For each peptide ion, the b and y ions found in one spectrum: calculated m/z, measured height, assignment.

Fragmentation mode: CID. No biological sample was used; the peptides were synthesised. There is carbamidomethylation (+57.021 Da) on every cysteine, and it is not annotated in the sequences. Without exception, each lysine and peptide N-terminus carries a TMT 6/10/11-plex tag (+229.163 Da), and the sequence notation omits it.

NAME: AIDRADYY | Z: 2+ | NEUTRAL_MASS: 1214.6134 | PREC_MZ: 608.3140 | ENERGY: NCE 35
mz  RA  Ion
343.213  17  b4^2+
344.158  4  y5^2+
345.145  2  y2
378.732  2  b5^2+
414.291  1  b2
436.245  100  b6^2+
517.777  22  b7^2+
529.318  6  b3
685.419  2  b4
687.310  4  y5
871.484  3  b6
915.421  1  y7
1034.547  2  b7

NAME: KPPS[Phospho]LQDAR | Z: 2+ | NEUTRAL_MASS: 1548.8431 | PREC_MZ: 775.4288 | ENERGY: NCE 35
mz  RA  Ion
246.156  23  y2
361.183  2  y3
474.770  1  b4^2+
489.242  2  y4
531.312  2  b5^2+
587.428  100  b1
602.326  21  y5
684.481  3  b2
688.373  4  b8^2+
866.377  17  y7
948.532  1  b4
963.430  49  y8
1189.675  2  b6
1304.702  23  b7
1375.739  3  b8

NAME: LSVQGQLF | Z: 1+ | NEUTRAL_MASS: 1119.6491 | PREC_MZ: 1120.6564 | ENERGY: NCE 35
mz  RA  Ion
343.254  5  b1
430.286  12  b2
529.355  18  b3
592.309  1  y5
657.413  32  b4
714.435  16  b5
778.409  1  y7
842.493  100  b6
955.577  100  b7